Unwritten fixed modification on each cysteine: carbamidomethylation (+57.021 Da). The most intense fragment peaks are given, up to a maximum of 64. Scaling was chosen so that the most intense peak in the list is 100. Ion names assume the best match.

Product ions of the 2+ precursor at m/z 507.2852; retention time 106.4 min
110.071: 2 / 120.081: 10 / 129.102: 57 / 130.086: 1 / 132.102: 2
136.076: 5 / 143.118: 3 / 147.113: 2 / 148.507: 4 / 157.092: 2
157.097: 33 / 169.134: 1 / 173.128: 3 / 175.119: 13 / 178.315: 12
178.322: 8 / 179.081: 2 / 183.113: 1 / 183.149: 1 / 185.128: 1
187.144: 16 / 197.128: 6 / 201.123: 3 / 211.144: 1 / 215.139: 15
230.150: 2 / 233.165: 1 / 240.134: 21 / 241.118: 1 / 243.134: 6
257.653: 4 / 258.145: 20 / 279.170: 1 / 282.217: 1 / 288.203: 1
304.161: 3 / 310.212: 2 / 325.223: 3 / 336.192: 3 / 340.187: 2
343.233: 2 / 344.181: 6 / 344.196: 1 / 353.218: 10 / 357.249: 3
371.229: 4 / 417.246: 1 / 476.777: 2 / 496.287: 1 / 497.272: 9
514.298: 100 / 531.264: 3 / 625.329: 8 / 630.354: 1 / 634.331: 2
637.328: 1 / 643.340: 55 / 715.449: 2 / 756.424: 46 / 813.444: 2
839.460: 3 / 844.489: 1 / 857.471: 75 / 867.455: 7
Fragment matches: 129.102 [a1]; 157.097 [b1]; 175.119 [y1]; 183.149 [internal PL-CO]; 187.144 [internal TL-CO]; 197.128 [internal TL-H2O]; 211.144 [internal PL]; 215.139 [internal TL]; 230.150 [a2]; 240.134 [b2-H2O]; 243.134 [internal LE]; 257.653 [y4^2]; 258.145 [b2]; 304.161 [y2]; 340.187 [internal LEP]; 343.233 [a3]; 344.181 [internal TLE]; 353.218 [b3-H2O]; 371.229 [b3]; 417.246 [y3]; 496.287 [y4-H2O]; 497.272 [y4-NH3]; 514.298 [y4]; 625.329 [y5-H2O]; 643.340 [y5]; 756.424 [y6]; 857.471 [y7]
Likeliest peptide: [+43.0058]-ITLEPLER (prob. 90%)
Mods: carbamylation on the N-terminus; Chemical formula: C44H76N12O15; Calculated mass: 1012.5553 Da; Mass error: +0.5 ppm; Explained intensity: 83%

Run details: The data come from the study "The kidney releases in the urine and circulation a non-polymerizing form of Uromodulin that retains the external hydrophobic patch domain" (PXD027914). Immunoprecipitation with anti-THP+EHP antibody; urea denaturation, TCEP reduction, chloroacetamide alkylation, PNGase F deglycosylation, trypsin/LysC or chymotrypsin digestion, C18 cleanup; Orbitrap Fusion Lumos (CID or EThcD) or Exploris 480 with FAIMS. Experimental condition: organism: Homo sapiens; method: Orbitrap Fusion Lumos, trypsin digest, EThcD. Digestion protease: trypsin. Fragmentation by HCD.